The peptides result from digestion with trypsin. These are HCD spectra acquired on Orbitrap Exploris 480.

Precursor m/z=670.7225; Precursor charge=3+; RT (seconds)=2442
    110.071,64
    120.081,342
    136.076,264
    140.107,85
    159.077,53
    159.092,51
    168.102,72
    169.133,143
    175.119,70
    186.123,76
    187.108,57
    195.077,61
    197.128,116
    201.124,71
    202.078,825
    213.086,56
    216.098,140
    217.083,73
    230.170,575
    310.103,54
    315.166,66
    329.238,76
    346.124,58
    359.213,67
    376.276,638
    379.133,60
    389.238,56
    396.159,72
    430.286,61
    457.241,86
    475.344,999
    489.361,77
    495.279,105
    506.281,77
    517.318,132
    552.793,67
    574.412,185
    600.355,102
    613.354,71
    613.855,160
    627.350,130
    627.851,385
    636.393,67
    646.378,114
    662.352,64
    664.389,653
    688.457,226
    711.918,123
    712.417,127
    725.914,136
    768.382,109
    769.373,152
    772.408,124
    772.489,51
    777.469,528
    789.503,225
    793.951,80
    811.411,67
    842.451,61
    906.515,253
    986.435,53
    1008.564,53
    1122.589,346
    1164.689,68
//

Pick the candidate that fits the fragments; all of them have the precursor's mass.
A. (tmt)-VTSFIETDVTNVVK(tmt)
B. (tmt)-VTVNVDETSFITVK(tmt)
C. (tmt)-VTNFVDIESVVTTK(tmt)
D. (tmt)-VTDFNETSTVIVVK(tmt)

A, sequence (tmt)-VTSFIETDVTNVVK(tmt).

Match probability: 0.99
What each peak is:
| m/z | ion |
|---|---|
| 120.081 | imm(F) |
| 201.124 | internal VT |
| 216.098 | internal TN |
| 217.083 | internal TD |
| 230.170 | tag ion |
| 315.166 | internal VTN |
| 329.238 | b1 |
| 346.124 | internal ETD |
| 376.276 | y1 |
| 430.286 | b2 |
| 475.344 | y2 |
| 517.318 | b3 |
| 574.412 | y3 |
| 636.393 | a4 |
| 646.378 | b4-H2O |
| 664.389 | b4 |
| 688.457 | y4 |
| 777.469 | b5 |
| 789.503 | y5 |
| 906.515 | b6 |
| 1122.589 | b8 |